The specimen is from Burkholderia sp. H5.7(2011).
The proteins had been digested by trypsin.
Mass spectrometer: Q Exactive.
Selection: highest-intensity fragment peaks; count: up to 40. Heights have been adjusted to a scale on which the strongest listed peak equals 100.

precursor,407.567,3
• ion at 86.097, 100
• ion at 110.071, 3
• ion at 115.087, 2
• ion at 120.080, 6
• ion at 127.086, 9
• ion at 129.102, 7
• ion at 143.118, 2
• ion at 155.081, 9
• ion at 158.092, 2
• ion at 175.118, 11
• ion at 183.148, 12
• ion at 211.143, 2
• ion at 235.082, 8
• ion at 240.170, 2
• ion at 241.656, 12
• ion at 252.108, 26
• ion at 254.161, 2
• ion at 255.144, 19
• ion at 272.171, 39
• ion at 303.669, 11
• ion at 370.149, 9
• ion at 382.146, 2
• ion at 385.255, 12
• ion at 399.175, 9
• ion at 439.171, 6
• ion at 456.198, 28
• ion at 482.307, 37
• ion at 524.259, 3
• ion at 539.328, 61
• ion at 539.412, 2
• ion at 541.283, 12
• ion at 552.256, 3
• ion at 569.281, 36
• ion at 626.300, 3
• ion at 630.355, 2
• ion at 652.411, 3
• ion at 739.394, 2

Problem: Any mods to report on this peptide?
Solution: None.

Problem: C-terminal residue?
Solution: Arginine, written R.

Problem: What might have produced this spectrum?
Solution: NHFGIIGPIPR, firm, 99%

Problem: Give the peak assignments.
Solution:
86.097	immonium L/I
539.328	y5
272.171	y2
482.307	y4
569.281	b5
456.198	b4
252.108	b2
255.144	y2-NH3
241.656	y4 2+
541.283	a5
183.148	internal PI-CO
385.255	y3
175.118	y1
127.086	internal GP-CO
155.081	internal GP
399.175	b3
235.082	b2-NH3
120.080	immonium F
439.171	b4-NH3
110.071	immonium H
552.256	b5-NH3
652.411	y6
211.143	internal PI
254.161	y2-H2O
382.146	b3-NH3
158.092	y1-NH3

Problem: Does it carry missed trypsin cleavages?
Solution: None present.